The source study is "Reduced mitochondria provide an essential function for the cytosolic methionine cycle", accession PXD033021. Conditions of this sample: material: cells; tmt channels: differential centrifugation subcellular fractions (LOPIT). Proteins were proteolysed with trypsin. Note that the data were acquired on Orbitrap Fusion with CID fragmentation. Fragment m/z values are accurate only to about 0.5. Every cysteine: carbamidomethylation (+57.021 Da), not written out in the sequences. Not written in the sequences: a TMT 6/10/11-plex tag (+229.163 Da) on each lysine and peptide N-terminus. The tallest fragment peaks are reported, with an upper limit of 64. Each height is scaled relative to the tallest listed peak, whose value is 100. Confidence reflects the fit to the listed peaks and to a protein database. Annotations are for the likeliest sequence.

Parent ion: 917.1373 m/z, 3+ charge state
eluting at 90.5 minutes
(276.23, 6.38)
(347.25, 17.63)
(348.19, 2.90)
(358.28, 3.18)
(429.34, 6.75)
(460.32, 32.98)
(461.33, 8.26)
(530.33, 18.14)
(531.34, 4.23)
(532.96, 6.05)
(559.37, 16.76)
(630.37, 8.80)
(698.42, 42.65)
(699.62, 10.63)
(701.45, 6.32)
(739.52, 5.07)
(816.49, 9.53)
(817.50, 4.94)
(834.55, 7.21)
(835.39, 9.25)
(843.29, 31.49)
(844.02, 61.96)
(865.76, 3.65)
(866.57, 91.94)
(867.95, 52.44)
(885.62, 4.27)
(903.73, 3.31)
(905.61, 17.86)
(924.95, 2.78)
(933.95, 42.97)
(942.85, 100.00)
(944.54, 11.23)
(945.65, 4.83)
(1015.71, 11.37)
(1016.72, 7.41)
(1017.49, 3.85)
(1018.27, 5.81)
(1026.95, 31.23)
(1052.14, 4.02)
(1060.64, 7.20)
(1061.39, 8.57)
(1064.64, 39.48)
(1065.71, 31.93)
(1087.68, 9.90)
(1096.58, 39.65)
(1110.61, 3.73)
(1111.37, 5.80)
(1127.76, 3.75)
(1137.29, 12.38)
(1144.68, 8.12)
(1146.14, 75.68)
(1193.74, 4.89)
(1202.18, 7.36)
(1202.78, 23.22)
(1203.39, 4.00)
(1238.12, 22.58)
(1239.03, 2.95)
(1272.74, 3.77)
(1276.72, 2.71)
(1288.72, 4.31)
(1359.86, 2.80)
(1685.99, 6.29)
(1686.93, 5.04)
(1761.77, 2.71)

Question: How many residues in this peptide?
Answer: It has 25 residues.

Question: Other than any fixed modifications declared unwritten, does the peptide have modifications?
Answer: No, there is none to report.

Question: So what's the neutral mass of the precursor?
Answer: Subtract 1.00728 from the m/z and multiply the result by 3: 2748.390 Da.

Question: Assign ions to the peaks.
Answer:
ion	m/z
y2+ +TR	276.23
y3+ +A	347.25
y4+ +L	460.32
y5+ +V	559.37
y6+ +A	630.37
y7+ +A	701.45
y8+ +D	816.49
y9+ +Q	944.54
y10+ +A	1015.71
y12+ +QE	1272.74
y13+ +S	1359.86
y16++ +PDN	843.29
y18++ +PT	942.85
y20++ +PA	1026.95
y22++ +PA	1110.61
b1+ +Q	358.28
b2+ +A	429.34
b3+ +T	530.33
b5+ +PA	698.42
b7+ +PA	866.57
b9+ +PT	1064.64
b11+ +PD	1276.72
b13++ +NS	739.52
b15++ +QE	867.95
b16++ +A	903.73
b19++ +QDA	1060.64
b22++ +AVL	1202.18
b23++ +A	1238.12
y16-H2O++	834.55
y11+ or b10-NH3+	1144.68
y4+ M+1	461.33
b3+ M+1	531.34
b5+ M+1	699.62
y8+ M+1	817.50
y10+ M+1	1016.72
b9+ M+1	1065.71

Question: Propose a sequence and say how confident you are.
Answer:
1. QATPAPAPTPDNSQEAQDAAVLATR 99%

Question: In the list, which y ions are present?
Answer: y2, y3, y4, y5, y6, y7, y8, y9, y10, y12, y13, y16, y18, y20 and y22.

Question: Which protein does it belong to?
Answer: V-type proton ATPase subunit H (PAPYR_4911, A0ABQ8UIR4), residues 8 to 32.